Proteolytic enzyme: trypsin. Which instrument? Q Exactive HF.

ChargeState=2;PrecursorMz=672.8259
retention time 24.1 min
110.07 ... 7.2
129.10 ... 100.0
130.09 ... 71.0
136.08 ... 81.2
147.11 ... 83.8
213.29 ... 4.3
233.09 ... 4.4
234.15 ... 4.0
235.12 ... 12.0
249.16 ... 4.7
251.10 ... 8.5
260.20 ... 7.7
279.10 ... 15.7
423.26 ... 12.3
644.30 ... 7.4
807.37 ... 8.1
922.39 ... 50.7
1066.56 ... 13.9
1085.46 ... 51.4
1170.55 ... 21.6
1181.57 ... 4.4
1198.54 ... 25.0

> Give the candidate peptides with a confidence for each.
YDTGDRVDYIK [confident, 99%]

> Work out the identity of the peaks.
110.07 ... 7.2 [?]
129.10 ... 100.0 [y1-18]
130.09 ... 71.0 [y1-17]
136.08 ... 81.2 [immonium Y]
147.11 ... 83.8 [y1]
213.29 ... 4.3 [?]
233.09 ... 4.4 [?]
234.15 ... 4.0 [?]
235.12 ... 12.0 [?]
249.16 ... 4.7 [?]
251.10 ... 8.5 [a2]
260.20 ... 7.7 [y2]
279.10 ... 15.7 [b2]
423.26 ... 12.3 [y3]
644.30 ... 7.4 [?]
807.37 ... 8.1 [b7]
922.39 ... 50.7 [b8]
1066.56 ... 13.9 [y9]
1085.46 ... 51.4 [b9]
1170.55 ... 21.6 [a10]
1181.57 ... 4.4 [y10]
1198.54 ... 25.0 [b10]

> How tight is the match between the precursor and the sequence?
Calculation gives m/z 672.8251, hence an error of +1.1 ppm.

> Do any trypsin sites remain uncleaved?
1 (after R6).

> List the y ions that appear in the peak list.
y1, y2, y3, y9 and y10.